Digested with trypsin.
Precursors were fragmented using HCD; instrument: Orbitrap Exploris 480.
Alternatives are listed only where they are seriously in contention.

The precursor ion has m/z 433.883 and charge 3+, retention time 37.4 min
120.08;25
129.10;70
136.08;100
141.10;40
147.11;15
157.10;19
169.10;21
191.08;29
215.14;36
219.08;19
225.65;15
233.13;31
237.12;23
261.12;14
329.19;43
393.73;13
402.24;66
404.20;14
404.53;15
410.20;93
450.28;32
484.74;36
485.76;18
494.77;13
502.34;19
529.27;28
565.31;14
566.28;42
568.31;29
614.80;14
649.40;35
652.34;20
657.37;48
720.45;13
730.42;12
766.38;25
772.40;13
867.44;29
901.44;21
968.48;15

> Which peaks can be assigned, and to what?
147.11 y1 | 450.28 y3 | 225.65 y3++ | 565.31 y4 | 652.34 y5 | 766.38 y6 | 867.44 y7 | 968.48 y8 | 484.74 y8++ | 566.28 y9++ | 614.80 y10++ | 410.20 y10+++ | 169.10 b2 | 129.10 y1-H2O | 141.10 a2 | 120.08 immonium F | 136.08 immonium Y

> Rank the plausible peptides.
{"APYTTNSDFRK": "very high, 99%"}